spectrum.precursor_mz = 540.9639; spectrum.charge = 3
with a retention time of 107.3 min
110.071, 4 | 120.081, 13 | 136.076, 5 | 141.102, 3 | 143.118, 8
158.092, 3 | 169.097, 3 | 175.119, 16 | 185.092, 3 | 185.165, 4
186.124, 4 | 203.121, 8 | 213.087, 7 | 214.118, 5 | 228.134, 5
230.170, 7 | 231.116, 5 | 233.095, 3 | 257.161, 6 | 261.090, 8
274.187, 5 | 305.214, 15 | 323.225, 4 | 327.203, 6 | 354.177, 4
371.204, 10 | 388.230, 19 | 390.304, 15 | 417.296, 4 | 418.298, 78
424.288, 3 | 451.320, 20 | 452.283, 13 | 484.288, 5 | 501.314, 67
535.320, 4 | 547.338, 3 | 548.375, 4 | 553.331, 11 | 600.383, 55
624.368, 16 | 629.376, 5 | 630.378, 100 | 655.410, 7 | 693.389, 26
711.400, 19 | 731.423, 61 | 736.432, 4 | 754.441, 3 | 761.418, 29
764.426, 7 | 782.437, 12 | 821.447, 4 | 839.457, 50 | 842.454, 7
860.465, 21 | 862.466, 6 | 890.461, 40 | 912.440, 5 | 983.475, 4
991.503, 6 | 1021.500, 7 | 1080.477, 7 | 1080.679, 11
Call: (+304.21)-LPDMEMVINVR
Match confidence: confident, 99%
Close rivals: -
Mods: a TMTpro tag on the N-terminus; Error: -0.1 ppm; Bond coverage: 9 of 10; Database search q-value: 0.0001; Taxon: Mus musculus; Observed mass: 1619.870 Da
Assignments: 175.119 is y1 | 274.187 is y2 | 388.230 is y3 | 501.314 is y4 | 600.383 is y5 | 731.423 is y6 | 860.465 is y7 | 991.503 is y8 | 418.298 is b1 | 630.378 is b3 | 761.418 is b4 | 890.461 is b5 | 1021.500 is b6 | 158.092 is y1-NH3 | 257.161 is y2-NH3 | 371.204 is y3-NH3 | 484.288 is y4-NH3 | 842.454 is y7-H2O | 390.304 is a1 | 862.466 is a5 | 185.092 is internal-PD-CO | 186.124 is internal-NV-CO | 203.121 is internal-MV-CO | 213.087 is internal-PD | 214.118 is internal-NV | 228.134 is internal-IN | 231.116 is internal-MV | 233.095 is internal-ME-CO | 261.090 is internal-ME | 327.203 is internal-VIN | 305.214 is cleaved tag

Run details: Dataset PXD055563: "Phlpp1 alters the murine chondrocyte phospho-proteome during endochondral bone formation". Species: Mus musculus. Recorded for this sample: material: chondrocytes; extract: total protein (unenriched); fraction: 08. Proteins were proteolysed with trypsin. Measured on Orbitrap Fusion Lumos.